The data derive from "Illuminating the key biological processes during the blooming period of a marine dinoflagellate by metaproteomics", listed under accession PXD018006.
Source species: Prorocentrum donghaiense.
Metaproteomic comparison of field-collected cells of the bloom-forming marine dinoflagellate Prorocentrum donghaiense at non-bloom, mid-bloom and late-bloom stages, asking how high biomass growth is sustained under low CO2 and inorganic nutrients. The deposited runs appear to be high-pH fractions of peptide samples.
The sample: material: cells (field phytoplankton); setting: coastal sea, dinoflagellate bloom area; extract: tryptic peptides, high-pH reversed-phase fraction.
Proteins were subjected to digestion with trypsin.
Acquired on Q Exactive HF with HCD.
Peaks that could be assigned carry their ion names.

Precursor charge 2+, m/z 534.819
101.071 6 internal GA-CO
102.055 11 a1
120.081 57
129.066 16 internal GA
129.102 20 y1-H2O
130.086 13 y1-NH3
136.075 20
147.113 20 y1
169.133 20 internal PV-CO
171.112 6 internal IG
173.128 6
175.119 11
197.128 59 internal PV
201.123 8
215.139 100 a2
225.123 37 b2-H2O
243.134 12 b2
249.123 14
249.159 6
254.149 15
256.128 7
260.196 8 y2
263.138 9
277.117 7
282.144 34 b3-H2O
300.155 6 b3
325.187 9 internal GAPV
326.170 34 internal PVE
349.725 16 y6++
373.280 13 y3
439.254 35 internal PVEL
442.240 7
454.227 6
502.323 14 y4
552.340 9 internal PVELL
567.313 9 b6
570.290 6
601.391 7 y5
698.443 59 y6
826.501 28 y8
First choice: EIGAPVELLK [0.99]
Mods: none; Explained intensity: 77%; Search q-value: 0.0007; Protein: pyridoxal 5'-phosphate synthase (glutamine hydrolyzing) (PCOR1329_LOCUS48270, A0ABN9UG76); Location: 194-203; Precursor neutral mass: 1067.623 Da